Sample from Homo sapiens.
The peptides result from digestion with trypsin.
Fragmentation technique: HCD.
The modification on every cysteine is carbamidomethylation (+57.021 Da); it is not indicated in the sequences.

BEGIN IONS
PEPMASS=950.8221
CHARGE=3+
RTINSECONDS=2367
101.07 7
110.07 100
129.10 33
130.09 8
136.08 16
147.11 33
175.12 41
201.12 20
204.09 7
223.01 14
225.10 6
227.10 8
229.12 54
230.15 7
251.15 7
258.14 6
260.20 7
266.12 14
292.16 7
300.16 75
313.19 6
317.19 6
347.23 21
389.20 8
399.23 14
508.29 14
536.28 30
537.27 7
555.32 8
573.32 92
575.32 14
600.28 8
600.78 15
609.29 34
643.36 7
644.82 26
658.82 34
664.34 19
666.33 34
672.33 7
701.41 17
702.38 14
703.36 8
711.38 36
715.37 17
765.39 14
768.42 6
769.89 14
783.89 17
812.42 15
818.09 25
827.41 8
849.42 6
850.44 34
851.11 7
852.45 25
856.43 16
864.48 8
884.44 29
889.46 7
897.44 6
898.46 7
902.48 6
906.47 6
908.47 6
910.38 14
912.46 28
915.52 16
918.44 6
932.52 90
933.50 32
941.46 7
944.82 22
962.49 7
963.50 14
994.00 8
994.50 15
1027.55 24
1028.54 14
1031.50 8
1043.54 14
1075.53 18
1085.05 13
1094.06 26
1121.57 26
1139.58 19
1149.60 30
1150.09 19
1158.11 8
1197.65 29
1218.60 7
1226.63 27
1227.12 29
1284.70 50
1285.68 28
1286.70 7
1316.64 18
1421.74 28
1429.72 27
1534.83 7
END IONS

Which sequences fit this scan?
DLAVHQTGHNSGVIHSGIYYKPESLK
Reliability: almost certain, 99%

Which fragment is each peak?
101.07 [imm(Q)]; 110.07 [imm(H)]; 129.10 [y1-18]; 130.09 [y1-17]; 136.08 [imm(Y)]; 147.11 [y1]; 201.12 [a2]; 225.10 [internal HS]; 227.10 [internal PE]; 229.12 [b2]; 251.15 [internal IH]; 258.14 [internal SGI]; 260.20 [y2]; 266.12 [internal HQ]; 292.16 [internal YK]; 300.16 [b3]; 347.23 [y3]; 399.23 [b4]; 508.29 [a5]; 536.28 [b5]; 555.32 [y5-18]; 573.32 [y5]; 600.28 [b12-18^2+]; 600.78 [b12-17^2+]; 609.29 [b12^2+]; 658.82 [b13^2+]; 664.34 [b6]; 701.41 [y6]; 702.38 [y12-18^2+]; 711.38 [y12^2+]; 715.37 [b14^2+]; 765.39 [b7]; 783.89 [b15^2+]; 827.41 [b16^2+]; 851.11 [y23^3+]; 864.48 [y7]; 912.46 [b18^2+]; 941.46 [b9-18]; 944.82 [precursor-18^3+]; 994.00 [b19^2+]; 994.50 [b19^2+ isotope]; 1027.55 [y8]; 1043.54 [y19^2+]; 1075.53 [b20^2+]; 1085.05 [y20-18^2+]; 1094.06 [y20^2+]; 1139.58 [b21^2+]; 1158.11 [y21^2+]; 1197.65 [y10]; 1226.63 [y22^2+]; 1284.70 [y11]; 1316.64 [b13]; 1421.74 [y12]; 1429.72 [b14]; 1534.83 [y13]